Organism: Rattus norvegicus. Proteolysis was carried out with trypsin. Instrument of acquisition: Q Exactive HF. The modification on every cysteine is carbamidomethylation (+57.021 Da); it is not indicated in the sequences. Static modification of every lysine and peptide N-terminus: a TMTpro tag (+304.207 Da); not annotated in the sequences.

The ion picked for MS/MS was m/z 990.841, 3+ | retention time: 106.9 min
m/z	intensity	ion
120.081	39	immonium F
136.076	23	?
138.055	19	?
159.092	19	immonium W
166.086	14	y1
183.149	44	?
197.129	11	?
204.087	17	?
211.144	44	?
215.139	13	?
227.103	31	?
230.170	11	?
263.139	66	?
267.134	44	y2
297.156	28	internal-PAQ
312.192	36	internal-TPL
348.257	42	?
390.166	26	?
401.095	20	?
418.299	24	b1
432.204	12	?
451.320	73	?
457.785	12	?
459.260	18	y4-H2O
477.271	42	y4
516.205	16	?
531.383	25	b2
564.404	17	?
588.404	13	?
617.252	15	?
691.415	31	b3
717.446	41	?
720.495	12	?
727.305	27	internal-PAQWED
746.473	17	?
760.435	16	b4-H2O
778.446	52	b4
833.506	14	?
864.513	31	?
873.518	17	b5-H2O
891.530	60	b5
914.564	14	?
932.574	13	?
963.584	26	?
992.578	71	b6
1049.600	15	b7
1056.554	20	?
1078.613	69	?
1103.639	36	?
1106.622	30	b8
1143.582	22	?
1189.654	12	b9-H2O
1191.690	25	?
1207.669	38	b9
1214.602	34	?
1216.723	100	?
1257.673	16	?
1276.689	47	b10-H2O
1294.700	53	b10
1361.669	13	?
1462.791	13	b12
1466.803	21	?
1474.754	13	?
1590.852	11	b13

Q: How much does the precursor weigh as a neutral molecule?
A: 2969.501 Da; that is (m/z − 1.00728) times 3.

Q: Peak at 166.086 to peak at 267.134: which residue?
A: The match is threonine (T): gap 101.048, residue mass 101.048.

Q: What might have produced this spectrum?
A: LLCSITGGTSPAQWEDITGTTPLTF (firm, 99%)

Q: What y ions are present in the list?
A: y1, y2 and y4.

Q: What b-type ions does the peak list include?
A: b1, b2, b3, b4, b5, b6, b7, b8, b9, b10, b12 and b13.